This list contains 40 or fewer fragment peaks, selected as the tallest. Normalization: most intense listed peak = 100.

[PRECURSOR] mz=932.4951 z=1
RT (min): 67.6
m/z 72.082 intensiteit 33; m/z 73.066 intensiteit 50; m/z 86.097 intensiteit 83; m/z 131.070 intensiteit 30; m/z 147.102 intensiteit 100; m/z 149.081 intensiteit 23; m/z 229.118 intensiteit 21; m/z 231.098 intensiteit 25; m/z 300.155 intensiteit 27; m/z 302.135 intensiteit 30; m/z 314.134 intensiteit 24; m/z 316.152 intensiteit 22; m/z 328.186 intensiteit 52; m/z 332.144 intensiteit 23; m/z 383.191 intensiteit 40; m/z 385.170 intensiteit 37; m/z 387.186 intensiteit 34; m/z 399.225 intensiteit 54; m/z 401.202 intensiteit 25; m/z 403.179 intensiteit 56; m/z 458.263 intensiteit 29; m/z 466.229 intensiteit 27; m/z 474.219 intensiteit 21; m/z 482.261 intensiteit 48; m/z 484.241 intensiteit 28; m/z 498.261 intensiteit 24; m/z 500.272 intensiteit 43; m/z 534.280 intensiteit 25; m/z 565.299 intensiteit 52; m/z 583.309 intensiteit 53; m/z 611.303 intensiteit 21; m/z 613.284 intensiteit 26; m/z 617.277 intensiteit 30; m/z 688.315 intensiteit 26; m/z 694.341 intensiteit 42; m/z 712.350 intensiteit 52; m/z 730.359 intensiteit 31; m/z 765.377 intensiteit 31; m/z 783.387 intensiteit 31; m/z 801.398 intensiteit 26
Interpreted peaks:
imm(V): 72.082
imm(L/I): 86.097
int(DIA): 300.155
int(TEA): 302.135
int(TTE-H2O): 314.134
b3: 328.186
int(TTE): 332.144
b4: 399.225
int(DIAT): 401.202
int(ATTE): 403.179
b5-H2O: 482.261
b5: 500.272
y5: 534.280
b6-H2O: 583.309
b7-H2O: 712.350
b7: 730.359
b8-H2O: 783.387
b8: 801.398
Sequences that fit:
#1 VDIATTEAL - 99%
Modified residues: none | Calculated mass: 931.4862 Da | Share of listed intensity explained: 49% | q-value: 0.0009 | Neutral mass: 931.488 Da

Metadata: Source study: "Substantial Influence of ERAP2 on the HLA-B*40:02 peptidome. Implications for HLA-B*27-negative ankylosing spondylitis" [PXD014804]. Sampled organism(s): Homo sapiens. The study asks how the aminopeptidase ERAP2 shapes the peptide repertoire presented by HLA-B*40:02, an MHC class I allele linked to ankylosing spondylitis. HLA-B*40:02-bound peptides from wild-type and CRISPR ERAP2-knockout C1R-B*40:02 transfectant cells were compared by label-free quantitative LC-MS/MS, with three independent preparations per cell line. Experimental condition: strain: HMy2.C1R transfected with HLA-B*40:02; material: B lymphoblastoid cells; extract: HLA class I-bound peptides (W6/32 immunoaffinity, acid elution). Protease treatment was omitted before the peptides were measured. Measured on Q Exactive (HCD).